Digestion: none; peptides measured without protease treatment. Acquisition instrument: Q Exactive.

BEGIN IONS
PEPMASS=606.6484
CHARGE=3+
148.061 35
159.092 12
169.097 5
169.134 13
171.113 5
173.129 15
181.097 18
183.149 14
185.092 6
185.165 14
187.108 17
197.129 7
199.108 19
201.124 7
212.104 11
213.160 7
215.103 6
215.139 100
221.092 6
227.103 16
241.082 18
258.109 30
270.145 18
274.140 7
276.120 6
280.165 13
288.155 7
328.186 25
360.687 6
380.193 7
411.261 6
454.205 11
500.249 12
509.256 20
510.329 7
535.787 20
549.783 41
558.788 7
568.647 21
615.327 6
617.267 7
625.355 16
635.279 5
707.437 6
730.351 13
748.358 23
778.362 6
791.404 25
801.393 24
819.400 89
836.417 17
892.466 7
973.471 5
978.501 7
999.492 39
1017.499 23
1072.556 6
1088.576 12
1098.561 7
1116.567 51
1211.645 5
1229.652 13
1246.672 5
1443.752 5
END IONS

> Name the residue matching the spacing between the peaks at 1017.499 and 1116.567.
Observed 99.068, residue mass 99.068, matched to valine (V).

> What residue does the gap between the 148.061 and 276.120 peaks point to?
They sit 128.059 apart, and that matches glutamine (Q) (residue mass 128.059).

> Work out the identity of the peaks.
148.061: y1
169.097: int AP
171.113: int PT-CO
173.129: int TV-CO
181.097: int PT-H2O
185.165: int VL-CO
187.108: int VD-CO
199.108: int PT
201.124: int TV
213.160: int VL
215.103: int VD
258.109: y2-H2O
270.145: int APT
276.120: y2
328.186: int LVD
411.261: int PTVL
454.205: b4-H2O
500.249: b9-H2O(2+)
509.256: b9(2+)
510.329: int PTVLV
549.783: b10-H2O(2+)
558.788: b10(2+)
615.327: b11(2+)
617.267: b5-H2O
625.355: int PTVLVD
635.279: b5
730.351: b6-H2O
748.358: b6
791.404: a7
801.393: b7-H2O
819.400: b7
999.492: b9-H2O
1017.499: b9
1088.576: a10
1098.561: b10-H2O
1116.567: b10
1211.645: b11-H2O
1229.652: b11
1443.752: b13

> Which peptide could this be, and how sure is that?
EGERYIAPTVLVDVQE
Probability correct: 0.99

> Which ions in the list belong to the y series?
y1 and y2.